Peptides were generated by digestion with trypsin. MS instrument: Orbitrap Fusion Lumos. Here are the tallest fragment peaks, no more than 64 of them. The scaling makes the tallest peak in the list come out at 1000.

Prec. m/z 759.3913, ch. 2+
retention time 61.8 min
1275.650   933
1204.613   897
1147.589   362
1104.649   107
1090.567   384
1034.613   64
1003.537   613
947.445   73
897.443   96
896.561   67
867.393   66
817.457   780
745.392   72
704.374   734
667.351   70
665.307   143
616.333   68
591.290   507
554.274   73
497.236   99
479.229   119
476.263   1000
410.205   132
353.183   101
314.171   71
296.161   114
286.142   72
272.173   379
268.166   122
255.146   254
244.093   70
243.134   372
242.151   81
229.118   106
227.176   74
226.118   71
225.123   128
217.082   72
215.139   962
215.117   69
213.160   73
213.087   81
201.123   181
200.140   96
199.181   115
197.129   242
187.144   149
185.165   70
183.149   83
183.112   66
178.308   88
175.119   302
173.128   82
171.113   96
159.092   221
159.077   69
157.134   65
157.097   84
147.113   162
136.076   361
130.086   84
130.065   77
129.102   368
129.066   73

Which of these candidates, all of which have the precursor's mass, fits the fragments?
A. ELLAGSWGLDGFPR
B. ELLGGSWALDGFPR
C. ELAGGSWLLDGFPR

ELAGGSWLLDGFPR, choice C.

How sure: secure
Peak assignments: 129.066 -> internal-AG, 159.092 -> imm W, 175.119 -> y1, 199.181 -> internal-LL-CO, 201.123 -> internal-LD-CO, 215.139 -> a2, 225.123 -> b2-H2O, 227.176 -> internal-LL, 229.118 -> internal-LD, 242.151 -> internal-LAG, 243.134 -> b2, 255.146 -> y2-NH3, 272.173 -> y2, 286.142 -> internal-LDG, 296.161 -> b3-H2O, 314.171 -> b3, 353.183 -> b4-H2O, 410.205 -> b5-H2O, 476.263 -> y4, 497.236 -> b6-H2O, 591.290 -> y5, 704.374 -> y6, 817.457 -> y7, 1003.537 -> y8, 1090.567 -> y9, 1147.589 -> y10, 1204.613 -> y11, 1275.650 -> y12